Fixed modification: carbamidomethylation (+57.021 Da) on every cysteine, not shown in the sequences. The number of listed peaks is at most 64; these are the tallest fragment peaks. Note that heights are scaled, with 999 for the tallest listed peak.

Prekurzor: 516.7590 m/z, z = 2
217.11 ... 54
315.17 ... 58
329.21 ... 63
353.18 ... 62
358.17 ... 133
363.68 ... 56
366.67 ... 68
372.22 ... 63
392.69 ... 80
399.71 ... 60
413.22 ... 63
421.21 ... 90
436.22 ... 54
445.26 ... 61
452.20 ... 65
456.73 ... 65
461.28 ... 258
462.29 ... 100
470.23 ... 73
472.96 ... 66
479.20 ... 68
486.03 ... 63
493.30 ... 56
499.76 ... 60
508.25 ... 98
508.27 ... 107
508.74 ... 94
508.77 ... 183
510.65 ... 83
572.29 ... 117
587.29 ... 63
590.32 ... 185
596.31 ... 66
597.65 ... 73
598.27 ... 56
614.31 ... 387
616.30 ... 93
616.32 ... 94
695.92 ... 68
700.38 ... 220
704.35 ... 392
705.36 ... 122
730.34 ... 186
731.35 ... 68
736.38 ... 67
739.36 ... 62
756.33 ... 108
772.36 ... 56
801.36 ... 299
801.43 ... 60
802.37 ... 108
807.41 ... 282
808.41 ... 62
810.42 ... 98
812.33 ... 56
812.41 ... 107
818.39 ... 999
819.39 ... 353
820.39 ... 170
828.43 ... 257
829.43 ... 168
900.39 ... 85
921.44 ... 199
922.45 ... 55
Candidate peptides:
#1 TLNNEKQW - confident
Modified residues: none; Bond coverage: 6 of 7; Protein match: Haptoglobin (HP, P00738); Protein positions: 126-133; Protein's organism: Homo sapiens; Order taken from the database: T1-L2
Assignments:
y3 461.28
y4 590.32
y5 704.35
y6 818.39
b3 329.21
b5 572.29
b6 700.38
b7 828.43
y2-H2O 315.17
y6-NH3 801.36
b7-H2O 810.42
y3 13C 462.29
y5 13C 705.36
y6 13C 819.39
b7 13C 829.43

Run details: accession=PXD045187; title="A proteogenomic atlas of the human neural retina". Sample origin: Homo sapiens. Recorded for this sample: material: neural retina; clinical group: healthy (no visual impairment). Proteolysis was carried out with chymotrypsin. The instrument in this experiment was timsTOF Pro 2. Fragment m/z values are accurate only to about 0.5.